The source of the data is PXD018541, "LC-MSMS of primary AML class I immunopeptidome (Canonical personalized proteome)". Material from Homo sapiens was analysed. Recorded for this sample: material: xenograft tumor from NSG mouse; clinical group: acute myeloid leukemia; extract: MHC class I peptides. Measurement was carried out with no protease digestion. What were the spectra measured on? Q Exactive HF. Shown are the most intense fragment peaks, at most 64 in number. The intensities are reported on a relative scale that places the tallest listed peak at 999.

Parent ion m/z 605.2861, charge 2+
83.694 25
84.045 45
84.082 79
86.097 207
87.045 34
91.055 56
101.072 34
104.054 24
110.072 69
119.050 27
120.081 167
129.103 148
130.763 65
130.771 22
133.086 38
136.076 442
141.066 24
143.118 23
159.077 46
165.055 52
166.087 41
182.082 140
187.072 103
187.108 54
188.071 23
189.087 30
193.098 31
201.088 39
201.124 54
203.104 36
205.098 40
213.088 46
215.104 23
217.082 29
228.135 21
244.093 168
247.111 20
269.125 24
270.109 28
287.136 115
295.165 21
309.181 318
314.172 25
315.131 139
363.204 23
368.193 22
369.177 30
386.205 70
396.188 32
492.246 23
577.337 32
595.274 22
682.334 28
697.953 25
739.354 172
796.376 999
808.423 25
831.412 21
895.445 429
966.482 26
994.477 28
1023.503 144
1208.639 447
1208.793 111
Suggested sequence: GEGAVGGFRSSW - very strong
Modified residues: none | Formula: C53H76N16O17 | Calculated mass: 1208.5574 Da | Precursor error: +0.2 ppm | Intensity explained: 46% | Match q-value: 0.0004 | Source protein: Protein spinster homolog 3 (SPNS3, Q6ZMD2) | Residues: 236-247 | Stretches of unproven order: G1-E2, F8-R9
Labelled peaks: y7 = 796.376, y8 = 895.445, y6 = 739.354, b3 = 244.093, F immonium = 120.081, y10 = 1023.503, b4 = 315.131, a4 = 287.136, b2 = 187.072, a2 = 159.077, E-H2O immonium = 84.045, y1 = 205.098, b5-H2O = 396.188, y5 = 682.334, y9 = 966.482, internal GAV = 228.135, b9 = 831.412